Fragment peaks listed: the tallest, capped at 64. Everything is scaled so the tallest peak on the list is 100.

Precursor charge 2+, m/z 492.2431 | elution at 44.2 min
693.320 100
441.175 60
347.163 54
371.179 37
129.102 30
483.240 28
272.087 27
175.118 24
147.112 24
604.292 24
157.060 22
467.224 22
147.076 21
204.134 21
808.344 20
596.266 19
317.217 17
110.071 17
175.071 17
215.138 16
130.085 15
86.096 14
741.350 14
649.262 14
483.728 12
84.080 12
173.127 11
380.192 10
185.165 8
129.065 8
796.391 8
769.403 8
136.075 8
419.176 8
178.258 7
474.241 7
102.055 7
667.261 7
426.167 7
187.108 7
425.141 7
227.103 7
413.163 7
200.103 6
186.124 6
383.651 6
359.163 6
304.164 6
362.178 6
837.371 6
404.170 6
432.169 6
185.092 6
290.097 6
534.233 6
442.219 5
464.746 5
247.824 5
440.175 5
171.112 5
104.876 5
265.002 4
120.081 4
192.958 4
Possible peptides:
1. ELHGDDIGK, probability 99%
Chemical formula: C41H66N12O16
Calculated monoisotopic mass: 982.4720 Da
Order not fixed by the main ion series: E1-L2, G4-D6
Peak identities: 84.08 [immonium K-NH3] | 86.10 [immonium L/I] | 102.06 [a1+] | 110.07 [immonium H] | 129.10 [y1-H2O+] | 130.09 [y1-NH3+] | 147.11 [y1+] | 186.12 [y2-H2O+] | 187.11 [y2-NH3+] | 204.13 [y2+] | 215.14 [a2+] | 317.22 [y3+] | 362.18 [b3-H2O+] | 371.18 [y7++] | 380.19 [b3+] | 425.14 [internal HGDD] | 483.24 [precursor-H2O++] | 483.73 [precursor-NH3++] | 534.23 [b5-H2O+] | 604.29 [y6+] | 649.26 [b6-H2O+] | 667.26 [b6+] | 741.35 [y7+] | 837.37 [b8+]

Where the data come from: Recorded for this sample: organism: Saccharomyces cerevisiae. Digest: trypsin. Fragmentation used: HCD.